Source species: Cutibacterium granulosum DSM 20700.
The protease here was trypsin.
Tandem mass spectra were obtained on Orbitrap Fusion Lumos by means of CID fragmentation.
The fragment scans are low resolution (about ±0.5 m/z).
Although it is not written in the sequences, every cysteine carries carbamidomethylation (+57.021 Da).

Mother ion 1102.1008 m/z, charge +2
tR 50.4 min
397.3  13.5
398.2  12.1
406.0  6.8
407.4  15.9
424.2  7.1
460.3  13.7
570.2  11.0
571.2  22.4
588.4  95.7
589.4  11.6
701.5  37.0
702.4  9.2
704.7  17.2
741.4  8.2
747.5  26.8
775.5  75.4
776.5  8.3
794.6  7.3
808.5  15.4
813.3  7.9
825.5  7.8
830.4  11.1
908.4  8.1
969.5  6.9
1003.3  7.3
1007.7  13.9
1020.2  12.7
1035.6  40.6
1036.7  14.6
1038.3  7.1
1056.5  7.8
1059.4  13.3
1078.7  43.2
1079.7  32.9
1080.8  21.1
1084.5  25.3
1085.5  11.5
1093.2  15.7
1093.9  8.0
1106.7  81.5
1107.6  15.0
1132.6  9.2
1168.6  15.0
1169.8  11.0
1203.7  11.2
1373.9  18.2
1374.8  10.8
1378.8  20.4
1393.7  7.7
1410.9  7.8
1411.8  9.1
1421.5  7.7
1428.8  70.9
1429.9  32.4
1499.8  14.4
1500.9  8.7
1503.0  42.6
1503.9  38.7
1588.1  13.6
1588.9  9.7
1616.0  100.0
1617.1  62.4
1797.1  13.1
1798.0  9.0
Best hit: HRLPSLAPYAPGLELPNTEK
Assignment confidence: probable
Modifications: none; Calculated monoisotopic mass: 2202.1797 Da; Precursor mass error: +3.3 ppm; Cleavages seen: 9 of 19; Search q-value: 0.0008; Cleavage: one end was not made by the enzyme; Order not shown by the fragments: H1-L3, P4-L6, P8-Y9, G12-L13, P16-K20
Fragment annotation: 1616.0 [b(15)]; 588.4 [y(5)]; 1106.7 [b(10)]; 775.5 [b(7)]; 1428.8 [y(13)]; 1617.1 [b(15)+i]; 1078.7 [a(10)]; 1503.0 [b(14)]; 1035.6 [b(9)]; 1503.9 [b(14)+i]; 701.5 [y(6)]; 1429.9 [y(13)+i]; 747.5 [a(7)]; 1373.9 [b(13)]; 704.7 [b(6)]; 407.4 [b(3)]; 1093.2 [parent-H2O²⁺]; 1107.6 [b(10)+i]; 1168.6 [y(11)]; 1036.7 [b(9)+i]; 1499.8 [y(14)]; 1007.7 [a(9)]; 1797.1 [y(17)]; 589.4 [y(5)+i]; 1203.7 [b(11)]; 830.4 [y(7)]; 1169.8 [y(11)+i]; 1374.8 [b(13)+i]; 702.4 [y(6)+i]; 1411.8 [y(13)-NH3]; 1798.0 [y(17)+i]; 1500.9 [y(14)+i]; 776.5 [b(7)+i]; 741.4 [y(14)-H2O²⁺]; 1093.9 [parent-NH3²⁺]; 1410.9 [y(13)-H2O]